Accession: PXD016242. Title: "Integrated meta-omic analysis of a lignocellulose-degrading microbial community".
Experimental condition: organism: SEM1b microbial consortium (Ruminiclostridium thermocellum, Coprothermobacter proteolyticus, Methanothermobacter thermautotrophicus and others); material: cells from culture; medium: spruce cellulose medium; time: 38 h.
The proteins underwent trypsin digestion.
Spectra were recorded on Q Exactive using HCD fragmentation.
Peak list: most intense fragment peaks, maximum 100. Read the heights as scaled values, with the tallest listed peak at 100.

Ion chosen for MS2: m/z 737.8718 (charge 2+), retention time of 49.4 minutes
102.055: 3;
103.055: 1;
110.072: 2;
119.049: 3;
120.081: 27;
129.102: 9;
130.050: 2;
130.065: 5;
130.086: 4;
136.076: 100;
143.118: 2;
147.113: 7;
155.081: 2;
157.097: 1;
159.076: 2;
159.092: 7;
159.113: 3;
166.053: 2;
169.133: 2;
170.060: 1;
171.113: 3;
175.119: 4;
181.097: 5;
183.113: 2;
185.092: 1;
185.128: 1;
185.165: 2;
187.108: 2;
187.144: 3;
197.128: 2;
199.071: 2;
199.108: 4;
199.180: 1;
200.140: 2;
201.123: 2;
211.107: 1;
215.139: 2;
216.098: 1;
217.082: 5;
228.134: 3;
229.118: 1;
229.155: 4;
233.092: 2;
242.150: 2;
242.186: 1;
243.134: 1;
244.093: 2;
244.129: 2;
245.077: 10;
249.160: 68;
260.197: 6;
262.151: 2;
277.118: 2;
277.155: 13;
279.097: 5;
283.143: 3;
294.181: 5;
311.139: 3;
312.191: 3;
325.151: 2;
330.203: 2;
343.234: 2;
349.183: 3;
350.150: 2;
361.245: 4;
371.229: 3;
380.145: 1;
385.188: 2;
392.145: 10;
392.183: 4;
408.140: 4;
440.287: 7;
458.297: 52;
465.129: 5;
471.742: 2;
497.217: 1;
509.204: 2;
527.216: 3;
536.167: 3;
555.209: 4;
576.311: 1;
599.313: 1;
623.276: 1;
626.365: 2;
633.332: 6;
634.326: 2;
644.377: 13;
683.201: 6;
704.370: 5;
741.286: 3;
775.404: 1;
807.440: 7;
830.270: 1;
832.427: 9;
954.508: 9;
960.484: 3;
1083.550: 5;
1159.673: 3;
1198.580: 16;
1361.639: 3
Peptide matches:
1. LYN[Deamidated]EFYWPTLK, 99%
Chemical formula: C74H99N13O19; Calculated monoisotopic mass: 1473.7180 Da; Precursor mass error: +7.5 ppm; Intensity explained: 76%; Bonds covered: 10 of 10; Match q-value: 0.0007; Protein match: Uroporphyrinogen decarboxylase (URO-D) domain-containing protein (TEPIRE1_0336, U4QIK4); Protein positions: 279-289; Species: Tepidanaerobacter acetatoxydans; Neutral mass: 1473.729 Da
Annotated peaks: {"immonium E": 102.055, "immonium F": 120.081, "y1-H2O": 129.102, "y1-NH3": 130.086, "immonium Y": 136.076, "y1": 147.113, "immonium W": 159.092, "int. PT-CO": 171.113, "int. PT-H2O": 181.097, "int. TL-CO": 187.144, "int. TL-H2O": 197.128, "int. PT": 199.108, "int. TL": 215.139, "int. N[Deamidated]E-CO": 217.082, "y2-H2O": 242.186, "int. N[Deamidated]E": 245.077, "a2": 249.160, "y2": 260.197, "int. EF": 277.118, "b2": 277.155, "int. YN[Deamidated]": 279.097, "int. FY-CO": 283.143, "int. PTL-H2O": 294.181, "int. FY": 311.139, "int. PTL": 312.191, "y3-H2O": 343.234, "int. YW": 350.150, "y3": 361.245, "int. WPT": 385.188, "int. N[Deamidated]EF": 392.145, "b3": 392.183, "int. YN[Deamidated]E": 408.140, "y4-H2O": 440.287, "y4": 458.297, "int. FYW": 497.217, "int. YN[Deamidated]EF": 555.209, "y5-H2O": 626.365, "y5": 644.377, "y6": 807.440, "y7": 954.508, "y8": 1083.550, "y9": 1198.580, "y10": 1361.639}